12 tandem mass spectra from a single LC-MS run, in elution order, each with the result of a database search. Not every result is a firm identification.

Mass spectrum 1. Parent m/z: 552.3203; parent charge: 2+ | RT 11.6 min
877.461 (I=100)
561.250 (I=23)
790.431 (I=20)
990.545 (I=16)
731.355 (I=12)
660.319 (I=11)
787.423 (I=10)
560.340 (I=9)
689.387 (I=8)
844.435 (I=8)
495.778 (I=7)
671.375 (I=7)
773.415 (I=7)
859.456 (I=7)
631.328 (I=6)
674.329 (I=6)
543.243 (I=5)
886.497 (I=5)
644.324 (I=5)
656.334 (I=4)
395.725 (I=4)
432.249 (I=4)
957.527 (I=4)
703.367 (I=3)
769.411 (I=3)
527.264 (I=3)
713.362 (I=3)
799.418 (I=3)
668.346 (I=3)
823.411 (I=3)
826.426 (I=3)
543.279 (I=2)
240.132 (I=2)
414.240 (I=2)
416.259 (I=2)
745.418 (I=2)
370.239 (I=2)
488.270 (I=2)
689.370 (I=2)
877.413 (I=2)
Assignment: LLSTEKDVAK
Certainty: 99%
Calculated monoisotopic mass: 1102.6234 Da
Bond coverage: 9 of 9
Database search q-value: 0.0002
Peak annotations: y8+ at 877.461 | y7+ at 790.431 | y9+ at 990.545 | b7+ at 787.423 | y5+ at 560.340 | y6+ at 689.387 | y9++ at 495.778 | y6-H2O+ at 671.375 | y7-NH3+ at 773.415 | y8-H2O+ at 859.456 | b8+ at 886.497 | y7++ at 395.725 | y4+ at 432.249 | b9+ at 957.527 | b7-H2O+ at 769.411 | y4-H2O+ at 414.240

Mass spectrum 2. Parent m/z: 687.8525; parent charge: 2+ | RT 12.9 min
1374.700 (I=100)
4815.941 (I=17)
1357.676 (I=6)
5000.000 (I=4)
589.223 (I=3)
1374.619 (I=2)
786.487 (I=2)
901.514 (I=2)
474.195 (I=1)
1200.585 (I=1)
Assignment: RSDDDIEQLKR
Certainty: 90%
Calculated monoisotopic mass: 1373.6899 Da
Bond coverage: 3 of 10
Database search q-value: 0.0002
Peak annotations: parent+ at 1374.700 | b5+ at 589.223 | y6+ at 786.487 | y7+ at 901.514 | b4+ at 474.195 | b10+ at 1200.585

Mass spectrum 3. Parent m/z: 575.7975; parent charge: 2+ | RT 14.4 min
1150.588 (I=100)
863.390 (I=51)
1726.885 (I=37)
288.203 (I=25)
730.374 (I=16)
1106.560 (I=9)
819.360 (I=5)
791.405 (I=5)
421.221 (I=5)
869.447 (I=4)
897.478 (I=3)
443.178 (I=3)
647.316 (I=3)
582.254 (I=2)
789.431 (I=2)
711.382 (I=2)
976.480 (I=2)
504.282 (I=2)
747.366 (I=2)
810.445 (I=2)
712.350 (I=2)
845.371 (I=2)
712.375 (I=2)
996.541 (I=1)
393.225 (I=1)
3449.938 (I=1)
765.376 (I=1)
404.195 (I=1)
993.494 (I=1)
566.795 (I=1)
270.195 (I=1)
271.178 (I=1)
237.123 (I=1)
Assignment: TYRPETDIR
Certainty: 95%
Calculated monoisotopic mass: 1149.5778 Da
Bond coverage: 4 of 8
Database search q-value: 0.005
Peak annotations: parent+ at 1150.588 | b7+ at 863.390 | y2+ at 288.203 | y6+ at 730.374 | b3+ at 421.221 | y7-NH3+ at 869.447 | int PETD at 443.178 | b5+ at 647.316 | b8+ at 976.480 | y4+ at 504.282 | a3+ at 393.225 | b3-NH3+ at 404.195 | parent-H2O++ at 566.795 | y2-H2O+ at 270.195 | y2-NH3+ at 271.178 | a2+ at 237.123

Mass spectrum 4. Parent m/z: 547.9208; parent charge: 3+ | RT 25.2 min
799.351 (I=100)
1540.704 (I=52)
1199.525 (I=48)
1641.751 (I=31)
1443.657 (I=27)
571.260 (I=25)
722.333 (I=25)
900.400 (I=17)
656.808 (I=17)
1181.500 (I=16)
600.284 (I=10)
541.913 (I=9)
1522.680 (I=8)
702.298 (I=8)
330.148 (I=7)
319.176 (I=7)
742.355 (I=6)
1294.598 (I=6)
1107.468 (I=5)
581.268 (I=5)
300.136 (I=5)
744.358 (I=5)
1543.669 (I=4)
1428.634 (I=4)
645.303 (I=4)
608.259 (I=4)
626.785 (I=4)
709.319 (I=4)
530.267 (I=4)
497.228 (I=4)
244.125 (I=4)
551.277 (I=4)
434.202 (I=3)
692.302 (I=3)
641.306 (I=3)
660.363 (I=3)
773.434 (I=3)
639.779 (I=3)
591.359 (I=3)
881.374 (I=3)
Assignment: TPMIGNQTPMHDGSR
Certainty: 99%
Calculated monoisotopic mass: 1640.7399 Da
Bond coverage: 10 of 14
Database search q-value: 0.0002
Peak annotations: y7+ at 799.351 | y14+ at 1540.704 | y11+ at 1199.525 | parent+ at 1641.751 | y13+ at 1443.657 | y5+ at 571.260 | y13++ at 722.333 | y8+ at 900.400 | y12++ at 656.808 | y11-H2O+ at 1181.500 | parent-H2O+++ at 541.913 | y14-H2O+ at 1522.680 | y6+ at 702.298 | b3+ at 330.148 | y3+ at 319.176 | b7+ at 742.355 | y12-H2O+ at 1294.598 | y4+ at 434.202 | int PMIGNQ at 641.306

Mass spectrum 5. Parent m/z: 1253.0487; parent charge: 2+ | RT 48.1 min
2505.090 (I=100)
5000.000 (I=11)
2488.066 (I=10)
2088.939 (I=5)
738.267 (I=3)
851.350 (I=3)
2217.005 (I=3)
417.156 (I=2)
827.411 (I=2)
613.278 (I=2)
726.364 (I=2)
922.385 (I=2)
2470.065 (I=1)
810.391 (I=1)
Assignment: C[+57.0215]QQPVLTGNENDNLALC[+57.0215]DQC[+57.0215]R
Certainty: 90%
Calculated monoisotopic mass: 2504.0842 Da
Bond coverage: 8 of 20
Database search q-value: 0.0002
Peak annotations: parent+ at 2505.090 | y18+ at 2088.939 | y5+ at 738.267 | y6+ at 851.350 | y19+ at 2217.005 | b3+ at 417.156 | b7+ at 827.411 | b5+ at 613.278 | b6+ at 726.364 | y7+ at 922.385

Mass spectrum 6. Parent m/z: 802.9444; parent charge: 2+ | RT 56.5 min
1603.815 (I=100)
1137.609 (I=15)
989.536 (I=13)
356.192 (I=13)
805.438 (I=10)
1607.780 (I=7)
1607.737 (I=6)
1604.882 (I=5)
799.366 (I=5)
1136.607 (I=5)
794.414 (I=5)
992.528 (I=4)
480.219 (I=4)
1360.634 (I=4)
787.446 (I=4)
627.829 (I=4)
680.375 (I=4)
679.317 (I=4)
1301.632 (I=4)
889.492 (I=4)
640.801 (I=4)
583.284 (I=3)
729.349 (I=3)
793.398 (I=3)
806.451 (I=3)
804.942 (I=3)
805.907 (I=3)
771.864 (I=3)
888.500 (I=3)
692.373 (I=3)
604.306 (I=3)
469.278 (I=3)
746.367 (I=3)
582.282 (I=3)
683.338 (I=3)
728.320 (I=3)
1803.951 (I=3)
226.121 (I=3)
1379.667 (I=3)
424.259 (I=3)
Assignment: LNQIFTTTNNGLIR
Certainty: 90%
Calculated monoisotopic mass: 1603.8682 Da
Bond coverage: 5 of 13
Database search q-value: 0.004
Peak annotations: y9+ at 989.536 | b3+ at 356.192 | parent+ at 1604.882 | y10+ at 1136.607 | y7+ at 787.446 | y12-H2O++ at 680.375 | y8+ at 888.500 | b4+ at 469.278

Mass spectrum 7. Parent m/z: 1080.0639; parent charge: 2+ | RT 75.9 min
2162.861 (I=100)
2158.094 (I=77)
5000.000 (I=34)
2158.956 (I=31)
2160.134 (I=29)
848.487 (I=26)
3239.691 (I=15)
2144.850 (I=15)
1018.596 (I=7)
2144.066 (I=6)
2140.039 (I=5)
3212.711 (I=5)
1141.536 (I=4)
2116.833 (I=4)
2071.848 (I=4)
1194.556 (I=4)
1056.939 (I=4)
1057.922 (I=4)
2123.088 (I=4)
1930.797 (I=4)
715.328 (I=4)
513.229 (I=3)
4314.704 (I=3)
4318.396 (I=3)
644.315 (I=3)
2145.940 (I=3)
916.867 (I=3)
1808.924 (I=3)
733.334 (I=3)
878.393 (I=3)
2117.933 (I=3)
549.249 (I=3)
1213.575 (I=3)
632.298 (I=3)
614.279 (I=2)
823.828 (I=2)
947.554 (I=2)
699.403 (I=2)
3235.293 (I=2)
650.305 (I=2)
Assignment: SSSTSVTTYNIAVPYSLLQK
Certainty: 90%
Calculated monoisotopic mass: 2158.1158 Da
Bond coverage: 5 of 19
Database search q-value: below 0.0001
Peak annotations: y7+ at 848.487 | y9+ at 1018.596 | b11+ at 1141.536 | b12-H2O+ at 1194.556 | b8-H2O+ at 733.334 | b6+ at 549.249 | y8+ at 947.554 | b7+ at 650.305

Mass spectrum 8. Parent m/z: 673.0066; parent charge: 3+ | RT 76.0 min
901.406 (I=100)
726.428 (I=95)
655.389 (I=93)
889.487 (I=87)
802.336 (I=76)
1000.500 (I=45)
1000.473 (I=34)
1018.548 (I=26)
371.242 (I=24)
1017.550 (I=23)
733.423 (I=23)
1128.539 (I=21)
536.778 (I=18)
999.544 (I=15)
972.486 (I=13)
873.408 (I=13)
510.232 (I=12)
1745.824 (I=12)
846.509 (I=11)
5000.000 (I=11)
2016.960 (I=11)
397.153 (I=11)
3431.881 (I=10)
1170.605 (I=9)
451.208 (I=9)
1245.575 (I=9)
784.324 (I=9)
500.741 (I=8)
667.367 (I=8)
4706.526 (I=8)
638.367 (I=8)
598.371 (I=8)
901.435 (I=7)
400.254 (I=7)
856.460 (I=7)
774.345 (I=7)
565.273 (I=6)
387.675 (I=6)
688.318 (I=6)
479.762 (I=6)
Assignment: GSHDLYEVVQYAGNIVPR
Certainty: 99%
Calculated monoisotopic mass: 2016.0065 Da
Bond coverage: 10 of 17
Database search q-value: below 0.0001
Peak annotations: b8+ at 901.406 | y7+ at 726.428 | y6+ at 655.389 | y8+ at 889.487 | b7+ at 802.336 | b9+ at 1000.473 | y9+ isotope at 1018.548 | y3+ at 371.242 | y9+ at 1017.550 | b10+ at 1128.539 | a9+ at 972.486 | a8+ at 873.408 | b5+ at 510.232 | b4+ at 397.153 | b8++ at 451.208 | b7-H2O+ at 784.324 | b9++ at 500.741 | y6-NH3+ at 638.367 | y5+ at 598.371 | a7+ at 774.345

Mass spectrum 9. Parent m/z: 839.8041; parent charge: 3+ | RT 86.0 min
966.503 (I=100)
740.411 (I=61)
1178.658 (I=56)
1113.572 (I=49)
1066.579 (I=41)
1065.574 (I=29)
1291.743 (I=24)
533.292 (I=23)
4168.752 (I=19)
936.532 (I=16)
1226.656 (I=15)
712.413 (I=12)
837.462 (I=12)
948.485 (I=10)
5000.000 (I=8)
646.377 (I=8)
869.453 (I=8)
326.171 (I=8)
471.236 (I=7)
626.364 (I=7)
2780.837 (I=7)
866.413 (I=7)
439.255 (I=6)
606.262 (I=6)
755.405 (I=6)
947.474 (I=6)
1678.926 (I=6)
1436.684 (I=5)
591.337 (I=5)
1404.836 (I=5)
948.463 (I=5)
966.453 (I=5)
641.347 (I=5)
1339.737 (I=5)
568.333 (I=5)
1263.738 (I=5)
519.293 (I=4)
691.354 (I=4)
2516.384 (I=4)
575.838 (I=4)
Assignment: ILKGQNTDENILIEIFLTNSNK
Certainty: 60%
Peak annotations: y10+ at 1178.658 | b10+ at 1113.572 | y9+ at 1065.574 | y11+ at 1291.743 | y9++ at 533.292 | y8+ at 936.532 | b11+ at 1226.656 | y11++ at 646.377 | y12+ at 1404.836 | b12+ at 1339.737

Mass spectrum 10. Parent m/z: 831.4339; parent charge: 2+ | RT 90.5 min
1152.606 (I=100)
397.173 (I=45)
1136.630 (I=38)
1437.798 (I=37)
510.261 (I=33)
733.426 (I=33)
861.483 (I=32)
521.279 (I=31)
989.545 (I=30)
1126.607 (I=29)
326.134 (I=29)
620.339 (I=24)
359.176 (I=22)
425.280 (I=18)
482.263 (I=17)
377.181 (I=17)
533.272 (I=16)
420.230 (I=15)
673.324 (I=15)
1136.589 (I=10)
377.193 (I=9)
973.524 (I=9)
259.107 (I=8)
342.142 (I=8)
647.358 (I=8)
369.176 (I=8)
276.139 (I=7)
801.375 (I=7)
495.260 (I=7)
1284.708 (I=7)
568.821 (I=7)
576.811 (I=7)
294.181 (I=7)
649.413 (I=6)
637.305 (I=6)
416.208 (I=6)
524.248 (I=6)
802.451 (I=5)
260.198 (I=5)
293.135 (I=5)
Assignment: [-17.0265]-QDVAIYQQIVTC[+57.0215]LK
Certainty: 99%
Calculated monoisotopic mass: 1660.8494 Da
Bond coverage: 10 of 13
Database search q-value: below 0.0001
Peak annotations: y9+ at 1152.606 | b4+ at 397.173 | b5+ at 510.261 | y6+ at 733.426 | y7+ at 861.483 | y4+ at 521.279 | y8+ at 989.545 | b3+ at 326.134 | y5+ at 620.339 | a5+ at 482.263 | int IYQQ at 533.272 | y3+ at 420.230 | b6+ at 673.324 | a4+ at 369.176 | b7+ at 801.375 | y9++ at 576.811 | y2+ at 260.198

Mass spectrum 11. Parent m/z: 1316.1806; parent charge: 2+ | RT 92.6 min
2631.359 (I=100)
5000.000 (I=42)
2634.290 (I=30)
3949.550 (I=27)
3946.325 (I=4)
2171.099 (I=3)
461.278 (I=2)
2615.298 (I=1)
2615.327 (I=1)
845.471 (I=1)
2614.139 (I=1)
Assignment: YALLPSSLPATFGNEGVFQVIDHR
Certainty: 60%
Peak annotations: parent+ at 2631.359 | y20+ at 2171.099 | b4+ at 461.278 | b8+ at 845.471

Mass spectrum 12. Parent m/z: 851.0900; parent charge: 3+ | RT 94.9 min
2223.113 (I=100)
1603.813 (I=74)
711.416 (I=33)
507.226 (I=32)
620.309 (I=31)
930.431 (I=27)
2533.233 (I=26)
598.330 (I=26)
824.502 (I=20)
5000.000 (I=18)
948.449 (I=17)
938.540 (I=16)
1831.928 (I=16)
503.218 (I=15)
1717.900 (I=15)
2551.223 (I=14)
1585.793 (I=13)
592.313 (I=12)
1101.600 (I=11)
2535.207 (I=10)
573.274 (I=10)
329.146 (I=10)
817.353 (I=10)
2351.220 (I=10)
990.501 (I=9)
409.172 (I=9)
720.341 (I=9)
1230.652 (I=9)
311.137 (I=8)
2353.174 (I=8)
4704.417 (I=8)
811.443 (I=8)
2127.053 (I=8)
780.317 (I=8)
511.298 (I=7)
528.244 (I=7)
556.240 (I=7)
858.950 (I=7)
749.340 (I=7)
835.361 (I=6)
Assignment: QAEPFFDIPEFEYNILSNHLK
Certainty: 99%
Calculated monoisotopic mass: 2550.2431 Da
Bond coverage: 12 of 20
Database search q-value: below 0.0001
Peak annotations: y18+ at 2223.113 | y13+ at 1603.813 | y6+ at 711.416 | int PFFD at 507.226 | int PFFDI at 620.309 | b8-H2O+ at 930.431 | y5+ at 598.330 | y7+ at 824.502 | b8+ at 948.449 | y8+ at 938.540 | y15+ at 1831.928 | y13-H2O+ at 1585.793 | y9+ at 1101.600 | b5+ at 573.274 | b3+ at 329.146 | b7-H2O+ at 817.353 | b4-NH3+ at 409.172 | b6+ at 720.341 | y10+ at 1230.652 | b3-H2O+ at 311.137 | int PEFEYN at 780.317 | y4+ at 511.298 | b5-NH3+ at 556.240 | y14++ at 858.950 | b7+ at 835.361

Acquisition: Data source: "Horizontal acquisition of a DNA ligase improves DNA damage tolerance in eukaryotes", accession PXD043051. Sample origin: Adineta vaga. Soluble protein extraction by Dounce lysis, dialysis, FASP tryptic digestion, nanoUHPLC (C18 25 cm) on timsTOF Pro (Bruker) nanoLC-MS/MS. Experimental condition: material: whole animal soluble protein extract. Digestion was done with trypsin. The spectra were recorded on timsTOF Pro.